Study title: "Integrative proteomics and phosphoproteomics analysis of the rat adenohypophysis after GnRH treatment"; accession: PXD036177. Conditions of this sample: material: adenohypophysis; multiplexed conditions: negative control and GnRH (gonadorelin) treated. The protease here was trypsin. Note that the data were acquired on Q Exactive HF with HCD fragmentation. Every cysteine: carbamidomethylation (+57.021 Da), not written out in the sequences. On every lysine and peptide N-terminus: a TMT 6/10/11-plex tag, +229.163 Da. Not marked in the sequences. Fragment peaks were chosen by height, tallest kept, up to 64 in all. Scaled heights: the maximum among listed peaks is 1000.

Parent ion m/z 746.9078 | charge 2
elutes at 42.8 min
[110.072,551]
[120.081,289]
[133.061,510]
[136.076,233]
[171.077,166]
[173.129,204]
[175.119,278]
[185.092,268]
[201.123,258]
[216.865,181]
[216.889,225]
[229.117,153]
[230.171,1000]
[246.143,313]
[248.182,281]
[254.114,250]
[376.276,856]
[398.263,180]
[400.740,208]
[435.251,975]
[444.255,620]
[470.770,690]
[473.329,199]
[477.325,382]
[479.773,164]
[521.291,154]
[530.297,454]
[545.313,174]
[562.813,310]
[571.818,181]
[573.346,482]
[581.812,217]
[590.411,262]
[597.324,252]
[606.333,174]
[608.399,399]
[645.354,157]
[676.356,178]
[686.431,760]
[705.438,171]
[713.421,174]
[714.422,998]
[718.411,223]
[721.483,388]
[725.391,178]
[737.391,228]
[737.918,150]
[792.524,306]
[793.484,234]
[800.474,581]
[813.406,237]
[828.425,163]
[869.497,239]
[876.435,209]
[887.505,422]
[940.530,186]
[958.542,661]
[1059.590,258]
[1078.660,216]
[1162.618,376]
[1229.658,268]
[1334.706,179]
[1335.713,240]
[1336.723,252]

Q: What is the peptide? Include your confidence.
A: ETLLNSATTSLN (very strong, 99%)

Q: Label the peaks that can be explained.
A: 133.061 [y1+]; 246.143 [y2+]; 573.346 [b3+]; 686.431 [b4+]; 800.474 [b5+]; 887.505 [b6+]; 958.542 [b7+]; 1059.590 [b8+]; 229.117 [y2-NH3+]; 869.497 [b6-H2O+]; 940.530 [b7-H2O+]; 1229.658 [b10-H2O+]; 230.171 [cleaved tag]

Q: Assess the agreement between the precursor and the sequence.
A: That is an error of +1.8 ppm, since the calculated m/z is 746.9064.

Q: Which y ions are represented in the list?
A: y1 and y2.